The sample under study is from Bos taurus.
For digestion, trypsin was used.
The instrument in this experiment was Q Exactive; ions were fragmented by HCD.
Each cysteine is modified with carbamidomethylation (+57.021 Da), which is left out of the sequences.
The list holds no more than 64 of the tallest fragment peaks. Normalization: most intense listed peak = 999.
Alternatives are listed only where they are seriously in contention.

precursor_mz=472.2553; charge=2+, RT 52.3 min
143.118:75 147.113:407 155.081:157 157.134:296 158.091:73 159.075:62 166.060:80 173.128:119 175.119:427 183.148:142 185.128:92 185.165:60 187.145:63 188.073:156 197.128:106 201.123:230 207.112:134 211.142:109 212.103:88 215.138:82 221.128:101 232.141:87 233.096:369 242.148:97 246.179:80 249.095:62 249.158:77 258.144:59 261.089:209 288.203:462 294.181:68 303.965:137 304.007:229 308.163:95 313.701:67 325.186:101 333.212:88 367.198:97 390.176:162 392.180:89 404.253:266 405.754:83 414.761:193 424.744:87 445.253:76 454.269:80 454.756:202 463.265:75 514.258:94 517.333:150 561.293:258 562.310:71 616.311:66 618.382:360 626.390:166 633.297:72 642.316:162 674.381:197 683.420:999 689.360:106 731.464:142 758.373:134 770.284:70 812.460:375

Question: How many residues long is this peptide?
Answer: 8 amino acid residues.

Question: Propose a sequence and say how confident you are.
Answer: MEGPLQIR
Posterior probability: 0.98

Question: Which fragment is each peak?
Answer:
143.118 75 ?
147.113 407 ?
155.081 157 ?
157.134 296 ?
158.091 73 y1-NH3
159.075 62 ?
166.060 80 ?
173.128 119 ?
175.119 427 y1
183.148 142 ?
185.128 92 ?
185.165 60 ?
187.145 63 ?
188.073 156 ?
197.128 106 ?
201.123 230 ?
207.112 134 ?
211.142 109 ?
212.103 88 ?
215.138 82 ?
221.128 101 ?
232.141 87 ?
233.096 369 a2
242.148 97 ?
246.179 80 ?
249.095 62 ?
249.158 77 ?
258.144 59 ?
261.089 209 b2
288.203 462 y2
294.181 68 ?
303.965 137 ?
304.007 229 ?
308.163 95 ?
313.701 67 y5++
325.186 101 ?
333.212 88 ?
367.198 97 ?
390.176 162 ?
392.180 89 ?
404.253 266 ?
405.754 83 ?
414.761 193 ?
424.744 87 ?
445.253 76 ?
454.269 80 ?
454.756 202 ?
463.265 75 ?
514.258 94 ?
517.333 150 ?
561.293 258 ?
562.310 71 ?
616.311 66 ?
618.382 360 ?
626.390 166 y5
633.297 72 ?
642.316 162 ?
674.381 197 ?
683.420 999 y6
689.360 106 ?
731.464 142 ?
758.373 134 ?
770.284 70 ?
812.460 375 y7
Looks chimeric with: NPLTLASVK, 2+, precursor 471.78. Ions: y1 147.113, b2 212.103, y2 246.179, b3 325.186, y3 333.212, y5 517.333, y6 618.382, y7 731.464